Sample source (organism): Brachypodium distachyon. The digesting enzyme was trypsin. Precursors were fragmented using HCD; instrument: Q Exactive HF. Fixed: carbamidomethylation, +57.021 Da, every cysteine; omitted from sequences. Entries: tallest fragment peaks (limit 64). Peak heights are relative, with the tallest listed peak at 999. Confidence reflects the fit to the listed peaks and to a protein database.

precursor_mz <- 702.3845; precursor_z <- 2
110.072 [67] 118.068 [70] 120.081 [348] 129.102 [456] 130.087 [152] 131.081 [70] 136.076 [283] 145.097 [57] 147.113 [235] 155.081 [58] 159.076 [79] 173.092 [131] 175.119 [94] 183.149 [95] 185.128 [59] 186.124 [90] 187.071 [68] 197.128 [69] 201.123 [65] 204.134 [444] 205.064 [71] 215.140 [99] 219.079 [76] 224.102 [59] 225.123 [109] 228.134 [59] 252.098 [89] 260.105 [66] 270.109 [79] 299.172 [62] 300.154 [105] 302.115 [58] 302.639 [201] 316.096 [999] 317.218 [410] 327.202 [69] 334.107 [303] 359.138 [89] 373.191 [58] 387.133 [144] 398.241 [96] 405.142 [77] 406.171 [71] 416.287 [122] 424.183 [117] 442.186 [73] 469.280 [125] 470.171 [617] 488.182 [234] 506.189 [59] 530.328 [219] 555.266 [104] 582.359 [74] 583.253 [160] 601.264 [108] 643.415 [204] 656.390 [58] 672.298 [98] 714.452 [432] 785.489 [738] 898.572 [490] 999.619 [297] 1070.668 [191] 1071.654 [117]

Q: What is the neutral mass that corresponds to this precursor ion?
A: Evaluating 2 × (m/z − 1.00728) gives 1402.754 Da.

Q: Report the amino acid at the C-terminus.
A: Residue: lysine (K).

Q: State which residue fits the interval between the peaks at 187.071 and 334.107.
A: Gap 147.036: methionine (M) with oxidation, residue mass 147.035.

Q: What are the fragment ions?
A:
  147.113 y_1 +K
  204.134 y_2 +G
  317.218 y_3 +L
  416.287 y_4 +V
  530.328 y_5 +N
  643.415 y_6 +L
  714.452 y_7 +A
  785.489 y_8 +A
  898.572 y_9 +L
  999.619 y_10 +T
  187.071 b_2 +EG
  334.107 b_3 +M(ox)
  405.142 b_4 +A
  506.189 b_5 +T
  129.102 y_1-H2O
  130.087 y_1-NH3
  186.124 y_2-H2O
  270.109 b_3-CH4SO
  316.096 b_3-H2O
  387.133 b_4-H2O
  488.182 b_5-H2O
  601.264 b_6-H2O
  672.298 b_7-H2O
  159.076 a_2
  145.097 int(AT-CO)
  155.081 int(AT-H2O)
  173.092 int(AT)
  185.128 int(LA)
  197.128 int(TL-H2O)
  205.064 int(GM(ox))
  215.140 int(TL)
  219.079 int(M(ox)A)
  228.134 int(LN)
  299.172 int(ALN)
  327.202 int(LNV)
  398.241 int(ALNV)

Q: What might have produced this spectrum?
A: EGM(ox)ATLAALNVLGK [99%]

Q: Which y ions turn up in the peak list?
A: y1, y2, y3, y4, y5, y6, y7, y8, y9 and y10.